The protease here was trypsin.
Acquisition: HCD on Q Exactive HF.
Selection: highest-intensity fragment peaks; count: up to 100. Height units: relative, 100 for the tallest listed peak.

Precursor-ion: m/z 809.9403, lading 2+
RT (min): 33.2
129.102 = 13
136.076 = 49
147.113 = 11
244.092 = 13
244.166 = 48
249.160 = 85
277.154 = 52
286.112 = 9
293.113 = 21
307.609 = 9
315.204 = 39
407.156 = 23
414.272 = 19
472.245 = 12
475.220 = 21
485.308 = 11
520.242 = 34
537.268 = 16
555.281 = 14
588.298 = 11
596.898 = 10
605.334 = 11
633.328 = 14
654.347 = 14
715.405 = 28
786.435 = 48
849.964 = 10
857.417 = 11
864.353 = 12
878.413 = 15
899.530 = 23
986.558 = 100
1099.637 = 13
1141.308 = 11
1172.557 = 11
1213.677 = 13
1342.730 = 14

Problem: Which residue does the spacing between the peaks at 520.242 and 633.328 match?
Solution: The observed gap, 113.086, agrees with the residue mass of leucine or isoleucine (L/I), 113.084.

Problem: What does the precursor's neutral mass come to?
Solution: That works out to 1617.866 Da: (m/z − 1.00728) × 2.

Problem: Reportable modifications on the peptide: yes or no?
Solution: No modification to report.

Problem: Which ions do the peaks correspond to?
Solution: [(147.11, "y1"), (244.17, "y2"), (315.20, "y3"), (414.27, "y4"), (485.31, "y5"), (715.41, "y7"), (786.44, "y8"), (899.53, "y9"), (986.56, "y10"), (1099.64, "y11"), (1213.68, "y12"), (1342.73, "y13"), (277.15, "b2"), (520.24, "b4"), (633.33, "b5"), (129.10, "y1-H2O"), (249.16, "a2"), (605.33, "a5"), (244.09, "int. EN"), (293.11, "int. YE"), (407.16, "int. YEN"), (136.08, "imm(Y)")]

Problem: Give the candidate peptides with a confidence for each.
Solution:
1. IYENISIAETAVAPK | 99%

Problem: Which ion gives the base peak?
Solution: The m/z 986.558 peak is y10, meaning the last 10 residues (SIAETAVAPK), charge 1+.